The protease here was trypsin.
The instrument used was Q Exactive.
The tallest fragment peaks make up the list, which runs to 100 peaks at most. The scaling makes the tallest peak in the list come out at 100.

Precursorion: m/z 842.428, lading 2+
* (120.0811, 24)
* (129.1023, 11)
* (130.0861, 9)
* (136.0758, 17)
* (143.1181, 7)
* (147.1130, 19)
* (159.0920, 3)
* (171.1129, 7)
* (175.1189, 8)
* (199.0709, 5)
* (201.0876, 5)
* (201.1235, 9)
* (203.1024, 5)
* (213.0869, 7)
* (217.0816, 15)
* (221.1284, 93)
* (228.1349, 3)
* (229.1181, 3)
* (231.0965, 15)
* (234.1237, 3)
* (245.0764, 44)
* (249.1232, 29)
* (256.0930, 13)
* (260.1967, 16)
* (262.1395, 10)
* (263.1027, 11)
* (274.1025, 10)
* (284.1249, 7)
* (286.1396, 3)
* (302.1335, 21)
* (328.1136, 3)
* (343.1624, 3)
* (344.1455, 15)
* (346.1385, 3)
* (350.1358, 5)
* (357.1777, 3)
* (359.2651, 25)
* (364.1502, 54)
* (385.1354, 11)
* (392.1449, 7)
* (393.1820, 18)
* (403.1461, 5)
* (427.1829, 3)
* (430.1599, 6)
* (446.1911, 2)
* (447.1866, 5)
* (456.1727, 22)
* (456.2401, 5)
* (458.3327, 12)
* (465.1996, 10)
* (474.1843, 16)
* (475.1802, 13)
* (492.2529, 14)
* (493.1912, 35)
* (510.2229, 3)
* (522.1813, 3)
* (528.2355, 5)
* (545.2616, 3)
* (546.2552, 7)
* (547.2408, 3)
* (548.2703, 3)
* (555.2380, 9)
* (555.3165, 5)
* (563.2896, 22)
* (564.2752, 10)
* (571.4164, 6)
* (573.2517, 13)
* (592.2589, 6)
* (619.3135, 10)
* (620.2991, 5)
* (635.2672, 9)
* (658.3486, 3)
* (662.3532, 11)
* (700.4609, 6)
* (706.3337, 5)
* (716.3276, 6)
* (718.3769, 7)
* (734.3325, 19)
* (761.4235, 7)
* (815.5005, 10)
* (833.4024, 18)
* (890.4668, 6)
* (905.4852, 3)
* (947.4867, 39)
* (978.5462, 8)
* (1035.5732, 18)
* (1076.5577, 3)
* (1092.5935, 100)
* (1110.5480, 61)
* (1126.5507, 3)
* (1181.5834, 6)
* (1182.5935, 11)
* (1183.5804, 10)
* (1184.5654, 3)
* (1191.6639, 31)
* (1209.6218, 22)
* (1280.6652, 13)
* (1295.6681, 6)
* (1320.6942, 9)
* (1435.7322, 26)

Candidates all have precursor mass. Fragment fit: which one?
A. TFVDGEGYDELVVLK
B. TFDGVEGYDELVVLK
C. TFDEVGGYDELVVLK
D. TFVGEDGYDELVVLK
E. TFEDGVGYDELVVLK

C

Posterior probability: 0.99
Interpreted peaks: Imm-F = 120.0811, y1-H2O = 129.1023, y1-NH3 = 130.0861, Imm-Y = 136.0758, y1 = 147.1130, int. EV-CO = 201.1235, int. DE-CO = 217.0816, a2 = 221.1284, int. EV = 229.1181, int. DE = 245.0764, b2 = 249.1232, y2 = 260.1967, int. FD = 263.1027, int. EVG = 286.1396, int. EVGG = 343.1624, int. DEV = 344.1455, b3-H2O = 346.1385, y3 = 359.2651, b3 = 364.1502, int. FDE = 392.1449, y4 = 458.3327, a4 = 465.1996, b4-H2O = 475.1802, b4 = 493.1912, y5 = 571.4164, b5 = 592.2589, y6 = 700.4609, y13^2+ = 718.3769, y8 = 978.5462, y9 = 1035.5732, y10 = 1092.5935, y11 = 1191.6639, y12 = 1320.6942, y13 = 1435.7322